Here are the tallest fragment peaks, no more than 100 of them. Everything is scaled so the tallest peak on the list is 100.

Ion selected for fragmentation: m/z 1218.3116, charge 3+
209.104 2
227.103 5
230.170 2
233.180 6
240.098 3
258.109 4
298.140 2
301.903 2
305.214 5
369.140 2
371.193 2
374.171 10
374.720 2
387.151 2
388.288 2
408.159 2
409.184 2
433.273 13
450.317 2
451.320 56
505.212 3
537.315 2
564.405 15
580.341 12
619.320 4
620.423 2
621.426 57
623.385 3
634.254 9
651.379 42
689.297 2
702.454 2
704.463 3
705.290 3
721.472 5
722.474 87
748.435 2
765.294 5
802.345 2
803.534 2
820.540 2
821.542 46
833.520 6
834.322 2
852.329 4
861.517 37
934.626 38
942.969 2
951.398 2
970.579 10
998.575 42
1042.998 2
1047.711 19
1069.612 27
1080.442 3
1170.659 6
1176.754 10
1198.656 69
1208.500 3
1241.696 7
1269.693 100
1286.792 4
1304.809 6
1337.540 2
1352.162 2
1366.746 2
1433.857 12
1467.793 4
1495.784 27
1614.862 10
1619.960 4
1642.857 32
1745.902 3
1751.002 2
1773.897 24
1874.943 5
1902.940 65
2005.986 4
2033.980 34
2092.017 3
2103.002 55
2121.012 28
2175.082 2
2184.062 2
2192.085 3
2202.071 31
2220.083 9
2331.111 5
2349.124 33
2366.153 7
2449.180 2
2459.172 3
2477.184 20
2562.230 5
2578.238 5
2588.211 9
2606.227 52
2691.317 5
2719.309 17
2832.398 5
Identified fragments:
ion	m/z
b(9)	1269.693
y(4)	722.474
b(8)	1198.656
b(14)	1902.940
y(3)	621.426
y(1)	451.320
b(16)-H2O	2103.002
b(20)	2606.227
y(5)	821.542
b(6)	998.575
b(3)	651.379
y(6)	934.626
b(5)	861.517
b(15)	2033.980
b(18)	2349.124
b(12)	1642.857
b(17)-H2O	2202.071
b(16)	2121.012
b(7)	1069.612
b(11)	1495.784
b(13)	1773.897
b(19)	2477.184
y(7)	1047.711
b(21)	2719.309
y(2)	564.405
b(1)	433.273
b(2)	580.341
y(10)	1433.857
a(6)	970.579
a(12)	1614.862
int PEF	374.171
y(8)	1176.754
b(17)	2220.083
int PEFME	634.254
b(20)-H2O	2588.211
a(9)	1241.696
y(9)	1304.809
a(8)	1170.659
a(5)	833.520
a(20)	2578.238
b(22)	2832.398
int PE	227.103
a(14)	1874.943
intact tag	305.214
int PEFMEM	765.294
b(18)-H2O	2331.111
a(21)	2691.317
int PIHAEA	619.320
a(15)	2005.986
int EQ	258.109
y(12)	1619.960
y(9)-H2O	1286.792
a(11)	1467.793
int EQ-H2O	240.098
y(4)-H2O	704.463
b(19)-H2O	2459.172
int PEFM	505.212
a(13)	1745.902
a(17)	2192.085
a(3)	623.385
int EQE	387.151
int EQE-H2O	369.140
y(5)-H2O	803.534
b(4)	748.435
b(14)-H2O++	942.969
int QEI	371.193
b(10)	1366.746
int HAEA	409.184
int HA	209.104
a(19)	2449.180
y(13)	1751.002
int EAP	298.140
int EFM	408.159
Interpretation: [TMTpro]-QFAPIHAEAPEFMEMSVEQEILVTGIK[TMTpro]
Conf.: confident, 99%
Chemical formula: C153[13C]14H264N34[15N]4O48S2; Calculated monoisotopic mass: 3651.9178 Da; Explained intensity: 94%; Bonds covered: 26 of 26; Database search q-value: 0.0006; Measured neutral mass: 3651.913 Da

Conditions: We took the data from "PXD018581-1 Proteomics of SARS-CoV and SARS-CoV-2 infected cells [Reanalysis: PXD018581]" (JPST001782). The sample: organism: Homo sapiens; strain: H1299; material: cells. The proteins were cleaved with trypsin. The instrument was Q Exactive HF-X.